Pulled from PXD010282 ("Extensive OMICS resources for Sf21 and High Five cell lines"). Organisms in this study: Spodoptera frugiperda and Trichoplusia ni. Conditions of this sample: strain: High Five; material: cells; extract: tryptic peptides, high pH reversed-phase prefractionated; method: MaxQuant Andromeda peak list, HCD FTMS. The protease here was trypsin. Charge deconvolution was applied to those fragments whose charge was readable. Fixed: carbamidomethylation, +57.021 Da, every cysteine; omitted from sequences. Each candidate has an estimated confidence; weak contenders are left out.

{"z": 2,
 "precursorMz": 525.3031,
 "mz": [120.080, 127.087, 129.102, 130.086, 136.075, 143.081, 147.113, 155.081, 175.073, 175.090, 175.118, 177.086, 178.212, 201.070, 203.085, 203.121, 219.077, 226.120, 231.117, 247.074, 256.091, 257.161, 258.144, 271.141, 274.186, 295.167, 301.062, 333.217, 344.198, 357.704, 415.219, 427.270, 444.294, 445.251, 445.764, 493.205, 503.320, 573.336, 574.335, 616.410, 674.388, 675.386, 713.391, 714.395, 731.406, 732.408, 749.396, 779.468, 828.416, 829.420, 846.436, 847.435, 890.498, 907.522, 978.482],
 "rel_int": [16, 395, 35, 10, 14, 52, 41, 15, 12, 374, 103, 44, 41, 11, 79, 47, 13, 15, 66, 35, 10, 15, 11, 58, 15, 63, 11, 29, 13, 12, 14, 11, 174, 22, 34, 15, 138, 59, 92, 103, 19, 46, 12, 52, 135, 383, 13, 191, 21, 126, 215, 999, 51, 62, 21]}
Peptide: AAQYLGLSVK (very high)
Chemical formula: C48H80N12O14
Calculated monoisotopic mass: 1048.5917 Da
Cleavages seen: 6 of 9
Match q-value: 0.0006
Measured neutral mass: 1048.592 Da
Order taken from the database: G6-L7, S8-V9
Assigned peaks:
779.468	y7
503.320	y5
616.410	y6
907.522	y8
271.141	b3
143.081	b2
890.498	y8-17
147.113	y1
129.102	y1-18
333.217	y3
136.075	immonium Y
130.086	y1-17